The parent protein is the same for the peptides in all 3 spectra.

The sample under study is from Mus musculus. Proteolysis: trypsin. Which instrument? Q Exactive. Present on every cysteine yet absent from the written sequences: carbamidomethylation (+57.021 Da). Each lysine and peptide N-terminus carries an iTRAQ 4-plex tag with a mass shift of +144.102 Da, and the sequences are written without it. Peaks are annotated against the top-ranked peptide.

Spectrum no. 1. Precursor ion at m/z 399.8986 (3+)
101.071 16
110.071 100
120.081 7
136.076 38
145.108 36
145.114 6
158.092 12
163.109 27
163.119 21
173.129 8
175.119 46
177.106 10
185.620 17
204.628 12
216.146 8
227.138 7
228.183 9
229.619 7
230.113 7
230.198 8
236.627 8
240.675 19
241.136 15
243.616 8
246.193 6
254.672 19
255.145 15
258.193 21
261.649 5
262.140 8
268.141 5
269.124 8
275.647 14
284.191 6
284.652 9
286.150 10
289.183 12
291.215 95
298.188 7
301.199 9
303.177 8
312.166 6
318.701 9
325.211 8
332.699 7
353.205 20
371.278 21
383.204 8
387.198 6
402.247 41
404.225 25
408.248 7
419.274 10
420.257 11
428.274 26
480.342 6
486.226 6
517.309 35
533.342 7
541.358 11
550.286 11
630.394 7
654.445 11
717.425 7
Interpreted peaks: 175.119 = y_1 +R, 303.177 = y_2 +Q, 404.225 = y_3 +T, 517.309 = y_4 +L, 630.394 = y_5 +I, 717.425 = y_6 +S, 216.146 = b_1 +A, 353.205 = b_2 +H, 177.106 = b_2 2+, 241.136 = b_3 2+ +Q, 284.652 = b_4 2+ +S, 158.092 = y_1-NH3, 286.150 = y_2-NH3, 387.198 = y_3-NH3, 550.286 = b_4-H2O, 275.647 = b_4-H2O 2+, 325.211 = a_2, 101.071 = Q immonium, 110.071 = H immonium, 145.108 = cleaved tag
Possible identities:
  AHQSILTQR (0.99)

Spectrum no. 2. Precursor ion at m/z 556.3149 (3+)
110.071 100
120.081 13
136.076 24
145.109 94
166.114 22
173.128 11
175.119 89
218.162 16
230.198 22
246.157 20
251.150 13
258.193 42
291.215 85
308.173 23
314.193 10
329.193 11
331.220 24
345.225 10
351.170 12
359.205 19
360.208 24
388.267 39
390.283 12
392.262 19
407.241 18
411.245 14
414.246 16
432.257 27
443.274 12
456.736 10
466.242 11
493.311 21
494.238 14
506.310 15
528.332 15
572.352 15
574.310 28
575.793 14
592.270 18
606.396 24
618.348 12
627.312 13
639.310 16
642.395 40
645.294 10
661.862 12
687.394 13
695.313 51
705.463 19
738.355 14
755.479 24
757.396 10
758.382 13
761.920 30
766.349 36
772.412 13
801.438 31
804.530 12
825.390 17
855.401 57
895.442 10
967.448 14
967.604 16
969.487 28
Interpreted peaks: 175.119 = y_1 +R, 331.220 = y_2 +R, 166.114 = y_2 2+, 456.736 = y_7 2+, 618.348 = y_10 2+ +PLL, 661.862 = y_11 2+ +S, 246.157 = b_1 +T, 345.225 = b_2 +V, 432.257 = b_3 +S, 642.395 = b_5 +PL, 755.479 = b_6 +L, 314.193 = y_2-NH3, 645.294 = y_5-NH3, 757.396 = y_6-H2O, 758.382 = y_6-NH3, 895.442 = y_7-NH3, 414.246 = b_3-H2O, 218.162 = a_1, 110.071 = H immonium, 145.109 = cleaved tag
Possible identities:
  TVSPLLHLSEDRR (0.99)

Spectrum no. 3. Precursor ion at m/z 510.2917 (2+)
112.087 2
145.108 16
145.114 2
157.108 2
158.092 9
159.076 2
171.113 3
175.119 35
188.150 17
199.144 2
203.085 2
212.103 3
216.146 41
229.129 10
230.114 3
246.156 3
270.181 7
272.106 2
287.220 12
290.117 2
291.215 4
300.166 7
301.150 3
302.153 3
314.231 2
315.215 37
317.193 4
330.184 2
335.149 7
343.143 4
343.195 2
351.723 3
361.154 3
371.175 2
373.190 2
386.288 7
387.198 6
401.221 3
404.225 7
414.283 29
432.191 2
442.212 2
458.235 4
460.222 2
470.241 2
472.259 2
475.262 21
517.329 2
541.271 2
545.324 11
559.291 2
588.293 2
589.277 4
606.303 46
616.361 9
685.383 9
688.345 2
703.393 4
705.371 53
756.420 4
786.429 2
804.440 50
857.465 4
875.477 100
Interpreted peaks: 175.119 = y_1 +R, 246.156 = y_2 +A, 317.193 = y_3 +A, 404.225 = y_4 +S, 475.262 = y_5 +A, 606.303 = y_6 +M, 705.371 = y_7 +V, 804.440 = y_8 +V, 216.146 = b_1 +A, 315.215 = b_2 +V, 414.283 = b_3 +V, 545.324 = b_4 +M, 616.361 = b_5 +A, 703.393 = b_6 +S, 157.108 = y_1-H2O, 158.092 = y_1-NH3, 229.129 = y_2-NH3, 300.166 = y_3-NH3, 387.198 = y_4-NH3, 458.235 = y_5-NH3, 588.293 = y_6-H2O, 589.277 = y_6-NH3, 688.345 = y_7-NH3, 786.429 = y_8-H2O, 685.383 = b_6-H2O, 756.420 = b_7-H2O, 188.150 = a_1, 287.220 = a_2, 386.288 = a_3, 517.329 = a_4, 159.076 = AS internal, 199.144 = VV internal, 203.085 = MA internal, 212.103 = ASA-H2O internal, 230.114 = ASA internal, 272.106 = MAS-H2O internal, 290.117 = MAS internal, 301.150 = ASAA internal, 302.153 = VMA internal, 330.184 = VVM internal, 361.154 = MASA internal, 401.221 = VVMA internal, 112.087 = R-NH3 immonium, 145.108 = cleaved tag
Possible identities:
  AVVMASAAR (0.99)

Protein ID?
B box and SPRY domain-containing protein (Bspry, Q80YW5).

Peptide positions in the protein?
AVVMASAAR (147-155), AHQSILTQR (187-195), TVSPLLHLSEDRR (286-298).

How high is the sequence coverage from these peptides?
7% of the protein: 31 of 473 residues.